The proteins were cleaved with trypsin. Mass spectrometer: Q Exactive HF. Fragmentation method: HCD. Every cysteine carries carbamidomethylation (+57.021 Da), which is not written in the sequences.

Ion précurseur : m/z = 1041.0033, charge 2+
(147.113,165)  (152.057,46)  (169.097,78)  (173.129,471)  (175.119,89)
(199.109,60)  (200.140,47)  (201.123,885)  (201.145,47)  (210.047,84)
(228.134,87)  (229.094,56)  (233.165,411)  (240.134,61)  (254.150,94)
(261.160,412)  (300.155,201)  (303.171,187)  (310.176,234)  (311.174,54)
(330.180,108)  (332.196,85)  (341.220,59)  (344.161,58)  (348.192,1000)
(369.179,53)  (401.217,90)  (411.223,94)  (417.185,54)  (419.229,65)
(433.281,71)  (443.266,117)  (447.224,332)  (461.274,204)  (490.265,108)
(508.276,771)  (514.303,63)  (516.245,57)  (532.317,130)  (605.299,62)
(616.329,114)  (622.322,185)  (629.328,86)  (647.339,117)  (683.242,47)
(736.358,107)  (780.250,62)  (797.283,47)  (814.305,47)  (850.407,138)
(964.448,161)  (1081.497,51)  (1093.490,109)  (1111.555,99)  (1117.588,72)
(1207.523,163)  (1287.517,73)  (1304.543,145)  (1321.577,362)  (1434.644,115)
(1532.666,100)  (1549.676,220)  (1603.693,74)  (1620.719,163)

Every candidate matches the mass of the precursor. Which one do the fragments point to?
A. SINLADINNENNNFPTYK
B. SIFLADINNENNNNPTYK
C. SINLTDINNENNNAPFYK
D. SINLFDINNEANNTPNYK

Candidate B.

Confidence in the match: near certain, 99%
Annotated peaks:
147.11  y1
173.13  a2
199.11  int(PT)
200.14  int(IN-CO)
201.12  b2
228.13  int(IN)
229.09  int(NN)
233.17  int(IF-CO)
261.16  int(IF)
300.16  int(LAD)
310.18  y2
330.18  b3-H2O
332.20  int(FLA)
348.19  b3
411.22  y3
433.28  a4
443.27  b4-H2O
447.22  int(FLAD)
461.27  b4
490.27  y4-H2O
508.28  y4
514.30  b5-H2O
532.32  b5
605.30  y5-NH3
622.32  y5
629.33  b6-H2O
647.34  b6
736.36  y6
850.41  y7
964.45  y8
1093.49  y9
1207.52  y10
1304.54  y11-NH3
1321.58  y11
1434.64  y12
1532.67  y13-NH3
1549.68  y13
1603.69  y14-NH3
1620.72  y14